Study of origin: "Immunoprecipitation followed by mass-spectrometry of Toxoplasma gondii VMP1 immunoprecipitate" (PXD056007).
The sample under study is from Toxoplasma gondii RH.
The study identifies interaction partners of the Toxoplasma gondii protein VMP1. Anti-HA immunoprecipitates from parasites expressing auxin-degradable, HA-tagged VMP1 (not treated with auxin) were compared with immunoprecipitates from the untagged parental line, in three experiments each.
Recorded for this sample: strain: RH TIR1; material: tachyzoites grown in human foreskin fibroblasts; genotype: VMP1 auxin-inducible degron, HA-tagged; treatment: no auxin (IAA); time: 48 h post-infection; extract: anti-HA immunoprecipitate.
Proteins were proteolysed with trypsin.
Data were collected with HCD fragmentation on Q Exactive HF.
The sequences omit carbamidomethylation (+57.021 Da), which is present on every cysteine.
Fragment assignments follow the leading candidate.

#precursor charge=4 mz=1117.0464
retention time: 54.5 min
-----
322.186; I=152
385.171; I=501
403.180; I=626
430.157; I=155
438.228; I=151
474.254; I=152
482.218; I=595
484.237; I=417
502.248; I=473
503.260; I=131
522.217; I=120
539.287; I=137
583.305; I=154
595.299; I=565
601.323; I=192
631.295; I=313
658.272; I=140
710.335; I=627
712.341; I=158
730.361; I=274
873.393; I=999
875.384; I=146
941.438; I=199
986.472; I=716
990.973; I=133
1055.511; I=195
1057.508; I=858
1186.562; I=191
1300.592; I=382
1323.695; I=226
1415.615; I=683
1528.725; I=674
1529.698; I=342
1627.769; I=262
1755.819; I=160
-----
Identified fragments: y2 at 322.186, b4-18 at 385.171, b4 at 403.180, int(ENAD) at 430.157, a5 at 474.254, y3 at 482.218, b5-18 at 484.237, b5 at 502.248, b6-18 at 583.305, y4 at 595.299, b6 at 601.323, y5 at 710.335, b7-18 at 712.341, b7 at 730.361, y6 at 873.393, y7 at 986.472, y8 at 1057.508, y9 at 1186.562, y10 at 1300.592, y11 at 1415.615, y12 at 1528.725, y13 at 1627.769, y14 at 1755.819
Possible sequences:
- VSDTVVEPYNATLSVHQLVENADEVQVIDNEALYDICFR (confidence 0.90)
Mods: only the fixed ones | Elemental formula: C195H302N50O68S | Intensity explained: 82% | From protein: Tubulin beta chain (P10878) | Residues: 175-213 | Organism: Toxoplasma gondii | Residues the ladder does not order: V1-T4, P8-V25, F38-R39